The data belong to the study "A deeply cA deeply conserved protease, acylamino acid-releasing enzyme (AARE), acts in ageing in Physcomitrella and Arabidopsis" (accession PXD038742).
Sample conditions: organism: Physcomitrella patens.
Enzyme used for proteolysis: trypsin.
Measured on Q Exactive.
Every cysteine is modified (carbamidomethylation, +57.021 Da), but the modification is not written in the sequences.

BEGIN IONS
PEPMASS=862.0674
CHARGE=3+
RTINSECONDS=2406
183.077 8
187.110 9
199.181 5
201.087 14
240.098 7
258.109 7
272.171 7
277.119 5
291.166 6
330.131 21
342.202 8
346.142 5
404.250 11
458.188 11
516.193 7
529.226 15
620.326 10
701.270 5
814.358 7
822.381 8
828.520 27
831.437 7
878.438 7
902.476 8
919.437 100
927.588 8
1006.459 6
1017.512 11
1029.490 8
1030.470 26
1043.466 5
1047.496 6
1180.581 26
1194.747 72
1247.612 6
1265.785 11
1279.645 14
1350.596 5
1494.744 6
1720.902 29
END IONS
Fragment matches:
* 291.166 = y3
* 404.250 = y4
* 620.326 = y6
* 822.381 = y8
* 919.437 = y9
* 1047.496 = y10
* 1247.612 = y12
* 1029.490 = y10-H2O
* 1030.470 = y10-NH3
* 516.193 = b5-NH3
* 701.270 = b7-H2O
* 814.358 = b8-H2O
* 1043.466 = b11-H2O
Top hit: SNTETGEIAGTFESIQPSDTDLGSK, 90%
PTMs: none
Formula: C107H170N28O46
Calculated monoisotopic mass: 2583.1824 Da
Explained intensity: 36%
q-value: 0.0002
Measured neutral mass: 2583.180 Da
Stretches of unproven order: S1-E13, S14-I15, S18-D19, T20-D21, G23-K25